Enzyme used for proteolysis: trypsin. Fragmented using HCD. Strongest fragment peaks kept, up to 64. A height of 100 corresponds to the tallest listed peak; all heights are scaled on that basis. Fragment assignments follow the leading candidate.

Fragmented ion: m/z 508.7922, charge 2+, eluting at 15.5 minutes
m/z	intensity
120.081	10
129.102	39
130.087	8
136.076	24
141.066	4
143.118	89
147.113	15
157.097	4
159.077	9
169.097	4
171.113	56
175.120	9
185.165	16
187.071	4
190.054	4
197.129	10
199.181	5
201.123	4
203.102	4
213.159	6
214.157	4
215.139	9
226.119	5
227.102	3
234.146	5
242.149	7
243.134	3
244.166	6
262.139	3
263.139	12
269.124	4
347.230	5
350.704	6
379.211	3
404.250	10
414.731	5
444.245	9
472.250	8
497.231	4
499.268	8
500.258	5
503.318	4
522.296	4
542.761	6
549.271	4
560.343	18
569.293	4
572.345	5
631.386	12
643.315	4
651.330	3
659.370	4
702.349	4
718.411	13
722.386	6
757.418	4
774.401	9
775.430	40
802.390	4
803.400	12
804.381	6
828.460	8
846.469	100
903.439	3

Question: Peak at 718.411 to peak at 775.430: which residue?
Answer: The step is 57.019; glycine (G) has residue mass 57.021 and matches it.

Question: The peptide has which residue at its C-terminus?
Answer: Lysine [K].

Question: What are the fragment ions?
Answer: 129.102 [y1-18] | 130.087 [y1-17] | 141.066 [SA-18 internal] | 143.118 [a2] | 147.113 [y1] | 157.097 [GV internal] | 159.077 [SA internal] | 171.113 [b2] | 201.123 [SL internal] | 214.157 [a3] | 242.149 [b3] | 347.230 [y3] | 350.704 [y8-18^2+] | 379.211 [y9-18^2+] | 404.250 [y4] | 414.731 [y10-18^2+] | 503.318 [y5] | 560.343 [y6] | 631.386 [y7] | 718.411 [y8] | 757.418 [y9-18] | 775.430 [y9] | 828.460 [y10-18] | 846.469 [y10]

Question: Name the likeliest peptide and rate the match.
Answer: AVAGSAGVGSLK [firm]

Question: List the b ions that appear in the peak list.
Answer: b2 and b3.

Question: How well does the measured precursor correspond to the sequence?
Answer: Computed m/z 508.7904, giving +3.6 ppm error.

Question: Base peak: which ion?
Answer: m/z 846.469 is labelled y10, which refers to the last 10 residues (AGSAGVGSLK), charge 1+.

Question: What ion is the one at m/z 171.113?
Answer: The peak at m/z 171.113 is assigned to b2, which represents the first 2 residues (AV), charge 1+.